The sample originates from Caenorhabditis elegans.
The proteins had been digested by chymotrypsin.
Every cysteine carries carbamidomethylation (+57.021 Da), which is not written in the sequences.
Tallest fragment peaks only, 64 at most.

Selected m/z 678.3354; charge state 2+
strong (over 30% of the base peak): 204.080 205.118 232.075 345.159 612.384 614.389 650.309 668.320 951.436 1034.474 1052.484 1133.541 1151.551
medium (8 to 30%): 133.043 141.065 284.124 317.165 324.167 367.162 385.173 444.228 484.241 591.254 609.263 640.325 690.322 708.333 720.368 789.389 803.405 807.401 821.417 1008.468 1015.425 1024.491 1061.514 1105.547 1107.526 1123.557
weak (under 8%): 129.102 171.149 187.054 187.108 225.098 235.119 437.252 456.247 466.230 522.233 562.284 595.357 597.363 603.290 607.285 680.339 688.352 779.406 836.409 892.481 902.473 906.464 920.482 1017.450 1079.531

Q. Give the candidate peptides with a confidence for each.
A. CAIVSHPADTVVS [near certain, 99%]

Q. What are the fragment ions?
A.
| m/z | ion |
|---|---|
| 1034.474 | b10-H2O |
| 1052.484 | b10 |
| 232.075 | b2 |
| 345.159 | b3 |
| 204.080 | a2 |
| 668.320 | b6 |
| 951.436 | b9 |
| 205.118 | y2 |
| 1133.541 | b11-H2O |
| 650.309 | b6-H2O |
| 1151.551 | b11 |
| 640.325 | a6 |
| 1123.557 | a11 |
| 807.401 | y8-H2O |
| 385.173 | internal PADT |
| 1024.491 | a10 |
| 284.124 | internal PAD |
| 133.043 | a1 |
| 324.167 | internal VSH |
| 317.165 | a3 |
| 484.241 | internal PADTV |
| 444.228 | b4 |
| 437.252 | internal IVSH |
| 836.409 | b8 |
| 688.352 | y7 |
| 225.098 | internal SH |
| 187.108 | y2-H2O |
| 235.119 | internal HP |

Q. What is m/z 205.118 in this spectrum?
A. m/z 205.118: y2, the last 2 residues (VS), charge 1+.

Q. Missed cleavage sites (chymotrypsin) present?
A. No site was missed.

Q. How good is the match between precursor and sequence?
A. The m/z calculates to 678.3348, so the error is +0.8 ppm.